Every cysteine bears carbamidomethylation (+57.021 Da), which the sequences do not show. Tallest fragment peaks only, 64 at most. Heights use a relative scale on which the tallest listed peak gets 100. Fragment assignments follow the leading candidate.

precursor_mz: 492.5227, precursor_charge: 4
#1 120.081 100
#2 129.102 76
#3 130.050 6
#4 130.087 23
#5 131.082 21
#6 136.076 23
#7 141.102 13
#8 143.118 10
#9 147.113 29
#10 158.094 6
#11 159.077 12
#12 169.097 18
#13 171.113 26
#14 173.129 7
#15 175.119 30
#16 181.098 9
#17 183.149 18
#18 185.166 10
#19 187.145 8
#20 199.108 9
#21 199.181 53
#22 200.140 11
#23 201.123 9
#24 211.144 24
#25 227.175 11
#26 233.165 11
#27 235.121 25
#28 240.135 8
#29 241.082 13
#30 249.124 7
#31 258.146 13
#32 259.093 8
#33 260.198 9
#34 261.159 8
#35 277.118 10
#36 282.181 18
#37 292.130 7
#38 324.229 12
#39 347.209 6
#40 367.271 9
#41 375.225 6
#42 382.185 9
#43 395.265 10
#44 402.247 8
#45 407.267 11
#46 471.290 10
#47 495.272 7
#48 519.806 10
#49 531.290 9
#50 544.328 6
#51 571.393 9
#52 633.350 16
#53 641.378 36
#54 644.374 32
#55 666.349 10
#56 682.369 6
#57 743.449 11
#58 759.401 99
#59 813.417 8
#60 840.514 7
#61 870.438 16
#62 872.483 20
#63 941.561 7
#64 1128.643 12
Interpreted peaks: 120.08 -> imm F, 129.10 -> y1-H2O, 130.09 -> y1-NH3, 141.10 -> a2, 147.11 -> y1, 169.10 -> b2, 260.20 -> y2, 282.18 -> b3, 324.23 -> int. PLI, 367.27 -> a4, 395.27 -> b4, 407.27 -> y3, 471.29 -> y8++, 495.27 -> int. PHFI, 519.81 -> y9++, 544.33 -> y4, 641.38 -> y5, 840.51 -> y7, 941.56 -> y8
First choice: APLIFEEEPTAKPHFIK
Chance of being right: 0.99
Modified residues: none; Theoretical neutral mass: 1966.0564 Da; Share of listed intensity explained: 37%; Cleavages seen: 11 of 16; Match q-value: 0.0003; From protein: CoA-substrate-specific enzyme activase domain protein (TDE_1695, Q73M16); Measured neutral mass: 1966.062 Da; Stretches of unproven order: A1-P2, F5-E8, A11-K12

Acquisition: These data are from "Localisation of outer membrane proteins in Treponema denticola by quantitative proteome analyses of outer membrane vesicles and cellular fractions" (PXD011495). The sample originates from Treponema denticola ATCC 35405. SDS-PAGE for 6 min, in-gel trypsin digestion, Orbitrap (Q Exactive) LC-MS/MS, label-free quantification with MaxQuant. Conditions of this sample: strain: ATCC 35405. Cleaved with trypsin. Mass spectrometer Q Exactive, fragmentation HCD.